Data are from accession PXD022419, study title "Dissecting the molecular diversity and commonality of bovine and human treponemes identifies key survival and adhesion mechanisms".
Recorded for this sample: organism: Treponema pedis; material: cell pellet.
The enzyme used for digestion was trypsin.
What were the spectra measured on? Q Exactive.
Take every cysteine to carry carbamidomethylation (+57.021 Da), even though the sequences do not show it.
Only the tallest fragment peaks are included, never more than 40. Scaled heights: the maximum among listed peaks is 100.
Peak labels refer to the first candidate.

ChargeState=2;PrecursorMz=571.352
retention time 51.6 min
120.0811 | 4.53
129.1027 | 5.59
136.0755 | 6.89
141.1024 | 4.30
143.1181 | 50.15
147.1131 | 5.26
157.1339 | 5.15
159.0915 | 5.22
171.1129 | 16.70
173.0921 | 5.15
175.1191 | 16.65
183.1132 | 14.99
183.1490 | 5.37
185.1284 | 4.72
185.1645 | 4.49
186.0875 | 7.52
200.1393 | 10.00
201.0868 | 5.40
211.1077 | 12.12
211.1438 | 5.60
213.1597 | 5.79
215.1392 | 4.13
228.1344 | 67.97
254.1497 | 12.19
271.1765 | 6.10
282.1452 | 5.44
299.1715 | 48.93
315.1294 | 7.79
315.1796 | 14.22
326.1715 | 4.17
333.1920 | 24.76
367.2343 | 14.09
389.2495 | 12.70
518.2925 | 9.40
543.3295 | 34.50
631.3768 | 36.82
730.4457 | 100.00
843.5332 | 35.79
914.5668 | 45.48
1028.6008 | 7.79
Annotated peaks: y(6) (730.4457), b(2) (228.1344), b(3) (299.1715), y(8) (914.5668), y(5) (631.3768), y(7) (843.5332), y(1) (175.1191), y(3) (389.2495), b(2)-17 (211.1077), a(2) (200.1393), y(4) (518.2925), y(9) (1028.6008), int. NA (186.0875), a(3) (271.1765), int. IV (213.1597), b(3)-17 (282.1452), int. AI-28 (157.1339), int. AI (185.1284), int. IV-28 (185.1645), int. TL (215.1392)
Best hit: LNAIVLETLR
Probability correct: 0.99
PTMs: none
Molecular formula: C51H92N14O15
Share of listed intensity explained: 64%
Protein match: Endo-1,4-beta-xylanase (TPE_0521, S5ZKA9)
Protein positions: 58-67
Precursor neutral mass: 1140.689 Da